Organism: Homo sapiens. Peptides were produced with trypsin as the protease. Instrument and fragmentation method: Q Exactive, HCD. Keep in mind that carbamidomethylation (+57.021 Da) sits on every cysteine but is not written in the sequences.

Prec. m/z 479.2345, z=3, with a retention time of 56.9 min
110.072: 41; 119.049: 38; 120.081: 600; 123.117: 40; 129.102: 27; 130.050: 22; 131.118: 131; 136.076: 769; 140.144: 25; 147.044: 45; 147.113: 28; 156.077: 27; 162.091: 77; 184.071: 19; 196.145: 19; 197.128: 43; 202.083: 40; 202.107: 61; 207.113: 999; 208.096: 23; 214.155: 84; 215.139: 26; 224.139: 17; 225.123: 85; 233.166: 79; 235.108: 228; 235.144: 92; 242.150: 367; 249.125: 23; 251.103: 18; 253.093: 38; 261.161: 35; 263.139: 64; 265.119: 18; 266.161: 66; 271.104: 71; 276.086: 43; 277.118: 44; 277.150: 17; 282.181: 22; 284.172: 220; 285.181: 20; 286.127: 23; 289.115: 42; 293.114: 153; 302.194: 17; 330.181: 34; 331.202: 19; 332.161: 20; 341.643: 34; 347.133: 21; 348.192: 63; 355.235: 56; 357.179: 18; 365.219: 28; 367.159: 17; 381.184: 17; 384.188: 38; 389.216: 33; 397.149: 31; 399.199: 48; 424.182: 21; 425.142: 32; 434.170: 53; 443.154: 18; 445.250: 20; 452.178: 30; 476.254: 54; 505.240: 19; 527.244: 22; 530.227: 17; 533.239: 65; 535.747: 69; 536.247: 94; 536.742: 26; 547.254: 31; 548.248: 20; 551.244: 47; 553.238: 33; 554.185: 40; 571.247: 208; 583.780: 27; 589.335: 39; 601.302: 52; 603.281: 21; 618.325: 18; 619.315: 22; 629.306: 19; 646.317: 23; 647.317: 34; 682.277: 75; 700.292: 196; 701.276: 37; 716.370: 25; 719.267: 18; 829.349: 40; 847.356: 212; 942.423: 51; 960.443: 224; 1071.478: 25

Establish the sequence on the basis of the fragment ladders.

The 3+ precursor ion, m/z 479.2345, has neutral mass 1434.682 Da.

The y series goes from the C-terminus, and its starting value is water plus a proton (19.018):
y1 147.113: +128.095 = K
y2 284.172: +137.059 = H
y3 399.199: +115.027 = D
y5 571.247: +172.048 = perhaps D + G (order unknown)
y6 700.292: +129.045 = E
y7 847.356: +147.064 = F
y8 960.443: +113.087 = L/I
From the final y ion to the full peptide (MH+): 475.25 = a gap, not read here

Take a proton (1.007) as the start and read the b series from the N-terminus:
b2 235.108: +234.101 = perhaps A + Y, or F + S, or H + P (order unknown)
b3 348.192: +113.084 = L/I
b4 476.254: +128.062 = Q
b5 589.335: +113.081 = L/I

Reading, N- to C-terminus: [gap 234.101]LQLFE[gap 172.048]DHK (unresolved stretches are given as masses). L is written for L/I.

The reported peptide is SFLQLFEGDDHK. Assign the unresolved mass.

Gap 234.101 -> SF (234.100)
Gap 172.048 -> GD (172.048)
Whole peptide: calculated 1434.678 Da, measured 1434.682.

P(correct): 0.99
Labelled peaks: 147.113 -> y1 | 284.172 -> y2 | 399.199 -> y3 | 571.247 -> y5 | 286.127 -> y5++ | 700.292 -> y6 | 847.356 -> y7 | 424.182 -> y7++ | 960.443 -> y8 | 601.302 -> y10++ | 235.108 -> b2 | 348.192 -> b3 | 476.254 -> b4 | 589.335 -> b5 | 129.102 -> y1-H2O | 266.161 -> y2-H2O | 381.184 -> y3-H2O | 553.238 -> y5-H2O | 682.277 -> y6-H2O | 341.643 -> y6-H2O++ | 829.349 -> y7-H2O | 1071.478 -> y9-NH3 | 535.747 -> y9-H2O++ | 330.181 -> b3-H2O | 207.113 -> a2 | 214.155 -> int(LQ-CO) | 233.166 -> int(FL-CO) | 242.150 -> int(LQ) | 249.125 -> int(FE-CO) | 253.093 -> int(DH) | 261.161 -> int(FL) | 277.118 -> int(FE) | 355.235 -> int(LQL) | 389.216 -> int(FLQ) | 425.142 -> int(GDDH) | 110.072 -> imm(H) | 120.081 -> imm(F)